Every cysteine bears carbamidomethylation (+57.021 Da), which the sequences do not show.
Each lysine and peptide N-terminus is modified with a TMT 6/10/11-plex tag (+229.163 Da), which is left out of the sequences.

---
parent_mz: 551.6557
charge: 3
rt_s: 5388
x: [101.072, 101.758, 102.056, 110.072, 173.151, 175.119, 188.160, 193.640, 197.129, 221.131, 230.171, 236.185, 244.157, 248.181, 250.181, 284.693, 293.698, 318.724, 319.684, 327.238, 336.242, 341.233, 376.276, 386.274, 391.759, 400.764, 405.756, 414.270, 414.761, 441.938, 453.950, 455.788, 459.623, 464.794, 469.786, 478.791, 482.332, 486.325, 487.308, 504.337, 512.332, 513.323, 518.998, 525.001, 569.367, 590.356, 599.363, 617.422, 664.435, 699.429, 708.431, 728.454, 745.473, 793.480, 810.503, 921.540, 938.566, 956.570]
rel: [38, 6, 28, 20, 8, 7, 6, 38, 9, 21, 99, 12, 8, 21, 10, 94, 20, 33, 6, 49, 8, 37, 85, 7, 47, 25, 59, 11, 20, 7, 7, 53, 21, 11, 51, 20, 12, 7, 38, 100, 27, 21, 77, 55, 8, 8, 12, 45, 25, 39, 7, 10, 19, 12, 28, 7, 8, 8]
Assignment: RLS(+79.97)LEQIQK (almost certain)
PTMs: phosphorylation on S3
Chemical formula: C64[13C]8H128N17[15N]2O22P
Precursor error: +1.5 ppm
Bonds covered: 6 of 8
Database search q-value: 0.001
Species: Mus musculus
Measured neutral mass: 1651.945 Da
Order taken from the database: S3-E5
Interpreted peaks: 101.072 Q immonium | 102.056 E immonium | 193.640 b1^2 | 230.171 tag ion | 244.157 y2-NH3^2 | 250.181 b2^2 | 284.693 b3-H3PO4^2 | 341.233 b4-H3PO4^2 | 376.276 y1 | 386.274 b1 | 405.756 b5-H3PO4^2 | 469.786 b6-H3PO4^2 | 482.332 b2-NH3 | 486.325 y2-H2O | 487.308 y2-NH3 | 504.337 y2 | 518.998 precursor-H3PO4^3 | 590.356 b8-H3PO4^2 | 617.422 y3 | 728.454 y4-NH3 | 745.473 y4 | 810.503 b5-H3PO4 | 938.566 b6-H3PO4

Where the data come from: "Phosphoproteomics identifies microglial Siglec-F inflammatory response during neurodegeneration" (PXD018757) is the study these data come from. Sample: Mus musculus. Experimental condition: method: TMT labelled, phosphopeptide enrichment, LC-MS/MS. Protease used: trypsin. The fragments were produced by HCD.